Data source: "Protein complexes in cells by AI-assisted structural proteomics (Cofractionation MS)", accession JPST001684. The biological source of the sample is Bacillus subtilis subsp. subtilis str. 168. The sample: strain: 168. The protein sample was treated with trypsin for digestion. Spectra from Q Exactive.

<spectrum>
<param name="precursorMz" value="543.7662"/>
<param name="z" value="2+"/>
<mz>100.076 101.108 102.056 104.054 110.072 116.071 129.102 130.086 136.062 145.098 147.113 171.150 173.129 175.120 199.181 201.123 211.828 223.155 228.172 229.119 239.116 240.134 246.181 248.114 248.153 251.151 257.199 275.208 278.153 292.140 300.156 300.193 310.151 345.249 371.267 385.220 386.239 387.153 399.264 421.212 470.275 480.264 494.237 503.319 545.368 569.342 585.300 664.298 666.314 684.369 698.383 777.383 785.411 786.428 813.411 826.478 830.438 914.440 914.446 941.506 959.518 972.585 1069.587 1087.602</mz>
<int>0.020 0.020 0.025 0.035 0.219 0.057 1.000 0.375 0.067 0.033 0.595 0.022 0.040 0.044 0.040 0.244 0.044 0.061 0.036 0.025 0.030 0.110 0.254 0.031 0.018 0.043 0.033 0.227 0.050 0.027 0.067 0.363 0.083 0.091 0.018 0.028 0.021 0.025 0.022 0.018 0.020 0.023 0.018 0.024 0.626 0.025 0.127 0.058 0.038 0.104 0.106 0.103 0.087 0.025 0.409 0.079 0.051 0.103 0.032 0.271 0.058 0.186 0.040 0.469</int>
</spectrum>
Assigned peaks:
immonium K 101.108
immonium E 102.056
immonium M 104.054
immonium H 110.072
y1-H2O 129.102
y1-NH3 130.086
a2 145.098
y1 147.113
y2 278.153
b3-H2O 292.140
b3 310.151
int. NEE[+14.0157] 387.153
y3 421.212
int. HINE 494.237
y5 664.298
y6 777.383
y7 914.440
Best hit: ATHINEE[+14.0157]MK
Estimated confidence: 90%
Next best: n/a
Precursor mass error: +0.3 ppm
Share of listed intensity explained: 36%
Bonds covered: 6 of 8
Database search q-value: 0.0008
Protein: Bifunctional malic/malolactic enzyme (ytsJ, O34962)
Species: Bacillus subtilis
Measured neutral mass: 1085.518 Da
Order not shown by the fragments: A1-T2, N5-E6